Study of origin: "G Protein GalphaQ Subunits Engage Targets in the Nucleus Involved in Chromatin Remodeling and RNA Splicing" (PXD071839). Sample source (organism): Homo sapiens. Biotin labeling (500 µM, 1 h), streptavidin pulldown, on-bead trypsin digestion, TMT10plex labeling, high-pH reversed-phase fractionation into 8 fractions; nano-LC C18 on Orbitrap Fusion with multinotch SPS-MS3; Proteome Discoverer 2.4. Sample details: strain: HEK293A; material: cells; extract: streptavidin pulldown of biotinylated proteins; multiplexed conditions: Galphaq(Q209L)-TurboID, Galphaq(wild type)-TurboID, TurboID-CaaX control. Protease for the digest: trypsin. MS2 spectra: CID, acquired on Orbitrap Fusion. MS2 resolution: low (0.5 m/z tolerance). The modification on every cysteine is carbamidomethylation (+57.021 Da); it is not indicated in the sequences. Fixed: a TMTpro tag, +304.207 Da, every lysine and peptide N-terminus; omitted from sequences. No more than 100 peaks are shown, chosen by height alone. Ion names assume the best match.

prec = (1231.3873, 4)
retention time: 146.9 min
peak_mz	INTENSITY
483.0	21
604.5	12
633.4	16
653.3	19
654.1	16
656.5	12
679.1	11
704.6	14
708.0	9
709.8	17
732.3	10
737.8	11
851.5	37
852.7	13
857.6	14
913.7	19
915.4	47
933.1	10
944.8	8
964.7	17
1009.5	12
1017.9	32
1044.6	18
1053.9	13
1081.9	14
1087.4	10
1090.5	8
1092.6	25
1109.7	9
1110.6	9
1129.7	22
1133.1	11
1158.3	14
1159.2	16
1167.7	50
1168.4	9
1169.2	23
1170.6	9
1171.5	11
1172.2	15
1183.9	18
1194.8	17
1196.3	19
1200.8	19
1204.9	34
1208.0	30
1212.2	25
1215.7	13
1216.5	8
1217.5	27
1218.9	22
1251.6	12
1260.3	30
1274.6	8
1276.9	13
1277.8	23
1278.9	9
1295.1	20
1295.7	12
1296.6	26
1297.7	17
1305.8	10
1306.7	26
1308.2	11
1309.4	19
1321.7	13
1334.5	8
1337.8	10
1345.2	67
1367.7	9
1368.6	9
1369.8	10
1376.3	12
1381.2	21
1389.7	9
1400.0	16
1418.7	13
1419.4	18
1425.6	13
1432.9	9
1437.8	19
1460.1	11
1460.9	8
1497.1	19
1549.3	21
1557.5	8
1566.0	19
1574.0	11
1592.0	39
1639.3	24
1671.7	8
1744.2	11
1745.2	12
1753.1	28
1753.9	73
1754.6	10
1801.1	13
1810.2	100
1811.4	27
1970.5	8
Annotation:
  1159.2 y19²⁺
  1345.2 y23²⁺
  1639.3 y28²⁺
  1753.1 y30²⁺ +NN
  1169.2 y30³⁺
  633.4 b3 +TNI
  851.5 b5 +AF
  964.7 b6 +L
  1092.6 b7 +Q
  1305.8 b9 +NV
  1970.5 b32²⁺
  1277.8 a9 or y33³⁺
  1418.7 b10 or b23²⁺
Candidates, best first:
- TNIAFLQNVLNNQQFLAGTVDTQFIDENPELFQLRPAQN(deam)R [25%]
- TNIAFLQNVLNNQQFLAGTVDTQFIDEN(deam)PELFQLRPAQNR [20%]
- TNIAFLQNVLNNQQFLAGTVDTQFIDENPELFQ(deam)LRPAQNR [15%]
- TNIAFLQNVLNNQQFLAGTVDTQFIDENPELFQLRPAQ(deam)NR [10%]
- other [30%]
The site of the modification is ambiguous.
Measured neutral mass: 4921.520 Da